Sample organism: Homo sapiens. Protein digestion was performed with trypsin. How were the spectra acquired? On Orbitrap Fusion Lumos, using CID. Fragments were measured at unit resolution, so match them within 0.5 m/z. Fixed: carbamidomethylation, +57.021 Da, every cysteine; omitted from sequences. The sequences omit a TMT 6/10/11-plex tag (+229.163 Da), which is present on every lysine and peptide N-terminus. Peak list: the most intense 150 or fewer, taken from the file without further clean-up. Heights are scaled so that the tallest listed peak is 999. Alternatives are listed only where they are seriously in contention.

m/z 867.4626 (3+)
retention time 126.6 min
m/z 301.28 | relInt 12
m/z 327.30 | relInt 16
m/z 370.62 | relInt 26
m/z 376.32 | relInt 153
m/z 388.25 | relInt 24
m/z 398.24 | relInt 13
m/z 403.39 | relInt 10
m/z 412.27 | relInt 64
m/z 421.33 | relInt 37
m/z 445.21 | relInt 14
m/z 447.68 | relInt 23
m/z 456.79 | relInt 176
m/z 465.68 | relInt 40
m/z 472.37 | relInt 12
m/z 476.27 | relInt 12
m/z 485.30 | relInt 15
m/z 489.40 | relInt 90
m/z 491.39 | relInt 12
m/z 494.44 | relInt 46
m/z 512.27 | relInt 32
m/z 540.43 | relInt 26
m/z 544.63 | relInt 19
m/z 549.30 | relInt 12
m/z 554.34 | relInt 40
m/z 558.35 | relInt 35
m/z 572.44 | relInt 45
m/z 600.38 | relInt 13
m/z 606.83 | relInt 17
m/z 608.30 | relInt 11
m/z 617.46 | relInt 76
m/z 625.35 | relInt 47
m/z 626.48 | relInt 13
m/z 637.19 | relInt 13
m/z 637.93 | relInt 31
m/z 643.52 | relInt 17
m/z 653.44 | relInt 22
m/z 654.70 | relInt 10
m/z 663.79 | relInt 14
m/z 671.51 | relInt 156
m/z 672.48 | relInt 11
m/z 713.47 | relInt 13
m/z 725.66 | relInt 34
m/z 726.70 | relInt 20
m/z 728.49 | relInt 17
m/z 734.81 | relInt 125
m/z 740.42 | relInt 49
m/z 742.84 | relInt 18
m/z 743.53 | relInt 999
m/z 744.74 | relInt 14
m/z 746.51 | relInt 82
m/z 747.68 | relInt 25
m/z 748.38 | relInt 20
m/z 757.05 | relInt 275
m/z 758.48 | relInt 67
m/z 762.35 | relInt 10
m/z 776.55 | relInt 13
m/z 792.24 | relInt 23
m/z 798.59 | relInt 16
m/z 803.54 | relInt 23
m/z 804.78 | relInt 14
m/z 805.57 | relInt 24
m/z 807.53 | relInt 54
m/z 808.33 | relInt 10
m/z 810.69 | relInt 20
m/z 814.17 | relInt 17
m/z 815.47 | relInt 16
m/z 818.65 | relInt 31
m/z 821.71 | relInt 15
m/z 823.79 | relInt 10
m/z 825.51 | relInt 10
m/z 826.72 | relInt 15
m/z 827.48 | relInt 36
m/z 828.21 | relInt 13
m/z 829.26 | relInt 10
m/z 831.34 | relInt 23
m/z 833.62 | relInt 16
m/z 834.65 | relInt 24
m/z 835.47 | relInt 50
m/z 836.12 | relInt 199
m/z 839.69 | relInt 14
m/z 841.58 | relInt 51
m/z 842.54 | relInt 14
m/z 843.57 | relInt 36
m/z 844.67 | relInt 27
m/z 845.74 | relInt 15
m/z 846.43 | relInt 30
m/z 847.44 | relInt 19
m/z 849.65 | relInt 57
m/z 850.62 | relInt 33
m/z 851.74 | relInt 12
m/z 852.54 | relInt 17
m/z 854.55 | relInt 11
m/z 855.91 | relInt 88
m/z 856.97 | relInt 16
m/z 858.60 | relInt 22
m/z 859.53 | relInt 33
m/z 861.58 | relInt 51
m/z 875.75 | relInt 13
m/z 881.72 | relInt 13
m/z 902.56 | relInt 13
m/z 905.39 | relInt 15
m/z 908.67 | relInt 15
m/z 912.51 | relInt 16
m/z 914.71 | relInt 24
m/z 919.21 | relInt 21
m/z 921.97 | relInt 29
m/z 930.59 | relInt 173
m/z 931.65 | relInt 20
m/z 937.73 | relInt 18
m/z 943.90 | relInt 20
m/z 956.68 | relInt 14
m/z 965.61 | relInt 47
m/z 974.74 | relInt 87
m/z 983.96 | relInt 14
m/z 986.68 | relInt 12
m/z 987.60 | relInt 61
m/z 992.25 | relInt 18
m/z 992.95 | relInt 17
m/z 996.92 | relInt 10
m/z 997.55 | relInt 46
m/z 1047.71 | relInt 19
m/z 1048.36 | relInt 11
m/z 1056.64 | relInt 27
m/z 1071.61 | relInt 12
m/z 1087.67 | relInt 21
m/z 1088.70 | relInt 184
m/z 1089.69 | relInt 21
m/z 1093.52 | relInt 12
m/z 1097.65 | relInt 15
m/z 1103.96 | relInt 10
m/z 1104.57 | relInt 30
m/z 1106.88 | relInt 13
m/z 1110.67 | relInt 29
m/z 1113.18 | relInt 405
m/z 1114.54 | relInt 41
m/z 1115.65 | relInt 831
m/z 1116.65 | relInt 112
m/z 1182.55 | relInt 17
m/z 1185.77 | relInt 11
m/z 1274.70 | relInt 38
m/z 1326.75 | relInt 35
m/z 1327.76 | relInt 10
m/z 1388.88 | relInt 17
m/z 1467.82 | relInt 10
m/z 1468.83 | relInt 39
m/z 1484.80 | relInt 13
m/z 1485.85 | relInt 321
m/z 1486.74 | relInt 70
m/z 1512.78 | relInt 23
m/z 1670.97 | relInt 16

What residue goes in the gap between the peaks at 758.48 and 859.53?
The gap amounts to 101.05; the matching residue is threonine (T) at residue mass 101.05.

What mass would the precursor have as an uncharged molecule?
2599.366 Da, i.e. (m/z − 1.00728) × 3.

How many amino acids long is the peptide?
The peptide has 20 residues.

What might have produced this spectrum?
ASPSVSTAGQPNWNLDEQLK, probability 0.99

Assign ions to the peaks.
376.32 y1+, 489.40 y2+, 617.46 y3+, 746.51 y4+, 974.74 y6+, 1088.70 y7+, 1274.70 y8+, 637.93 y8++, 1485.85 y10+, 743.53 y10++, 807.53 y11++, 836.12 y12++, 921.97 y14++, 965.61 y15++, 388.25 b2+, 572.44 b4+, 671.51 b5+, 758.48 b6+, 859.53 b7+, 930.59 b8+, 987.60 b9+, 1115.65 b10+, 558.35 b10++, 1326.75 b12+, 1512.78 b13+, 757.05 b13++, 1056.64 b18++, 1113.18 b19++, 843.57 y5-H2O+, 1468.83 y10-NH3+, 554.34 b4-H2O+, 653.44 b5-H2O+, 740.42 b6-H2O+, 841.58 b7-H2O+, 734.81 y10-H2O++ or y10-NH3++, 672.48 b5+ iso1, 747.68 y4+ iso1, 842.54 b7-H2O+ iso1, 931.65 b8+ iso1, 1089.69 y7+ iso1, 1116.65 b10+ iso1, 1327.76 b12+ iso1, 1486.74 y10+ iso1

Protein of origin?
AT-rich interactive domain-containing protein 3B (ARID3B, Q8IVW6), residues 164 to 183.

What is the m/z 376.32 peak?
The peak at m/z 376.32 is y1+: the last residue (K), charge 1+.